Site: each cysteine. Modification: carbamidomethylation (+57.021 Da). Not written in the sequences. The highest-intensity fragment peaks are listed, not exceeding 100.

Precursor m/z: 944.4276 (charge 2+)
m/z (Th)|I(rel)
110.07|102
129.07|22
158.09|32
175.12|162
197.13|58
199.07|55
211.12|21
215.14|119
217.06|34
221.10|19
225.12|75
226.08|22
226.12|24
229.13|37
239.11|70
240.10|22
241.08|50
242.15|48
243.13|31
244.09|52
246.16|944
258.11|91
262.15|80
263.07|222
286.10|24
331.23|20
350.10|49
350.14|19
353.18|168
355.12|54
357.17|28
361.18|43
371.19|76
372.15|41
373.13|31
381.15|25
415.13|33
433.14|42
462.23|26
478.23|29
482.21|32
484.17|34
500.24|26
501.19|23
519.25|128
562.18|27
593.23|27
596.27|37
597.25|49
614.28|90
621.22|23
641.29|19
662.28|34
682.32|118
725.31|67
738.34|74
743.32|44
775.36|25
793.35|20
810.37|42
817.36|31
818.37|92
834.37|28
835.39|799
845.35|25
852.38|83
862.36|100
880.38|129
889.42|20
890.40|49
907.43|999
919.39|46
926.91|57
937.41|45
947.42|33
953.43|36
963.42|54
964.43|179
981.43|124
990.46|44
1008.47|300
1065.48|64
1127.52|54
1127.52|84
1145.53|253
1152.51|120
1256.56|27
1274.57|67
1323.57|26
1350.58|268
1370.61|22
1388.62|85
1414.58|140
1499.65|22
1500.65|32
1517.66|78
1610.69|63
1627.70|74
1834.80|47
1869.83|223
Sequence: ELQENEHTPQYGTDAR
Probability: 99%
Calculated mass: 1886.8395 Da; Precursor error: +0.6 ppm; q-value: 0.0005; Observed mass: 1886.841 Da; Residues whose order the peaks leave open: E1-L2
Fragment ions:
y1 175.12
y2 246.16
y3 361.18
y4 462.23
y5 519.25
y6 682.32
y7 810.37
y8 907.43
y9 1008.47
y10 1145.53
y11 1274.57
y12 1388.62
y13 1517.66
b2 243.13
b3 371.19
b4 500.24
b5 614.28
b6 743.32
b7 880.38
b8 981.43
y1-NH3 158.09
y2-NH3 229.13
y7-NH3 793.35
y8-H2O 889.42
y8-NH3 890.40
y9-H2O 990.46
y10-H2O 1127.52
y11-H2O 1256.56
y12-H2O 1370.61
y13-H2O 1499.65
y14-H2O 1627.70
b2-H2O 225.12
b3-H2O 353.18
b5-H2O 596.27
b5-NH3 597.25
b6-H2O 725.31
b7-H2O 862.36
b8-H2O 963.42
b8-H2O++ 482.21
a2 215.14
a7 852.38
a8 953.43
int(HT-CO) 211.12
int(HT-H2O) 221.10
int(EN-H2O) 226.08
int(PQ) 226.12
int(HT) 239.11
int(QE-H2O) 240.10
int(LQ) 242.15
int(EN) 244.09
int(QE) 258.11
int(ENE-H2O) 355.12
int(QEN) 372.15
int(ENE) 373.13
int(NEH) 381.15
int(PQYGTD) 662.28
Imm-H 110.07
y13-H2O 13C 1500.65

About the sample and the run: Organisms in this study: Spodoptera frugiperda and Trichoplusia ni. Recorded for this sample: strain: Sf21; material: cells; extract: tryptic peptides, high pH reversed-phase prefractionated; method: MaxQuant Andromeda peak list, HCD FTMS. The enzyme used for digestion was trypsin. Fragments with a clear isotope pattern were recalculated as singly charged ions.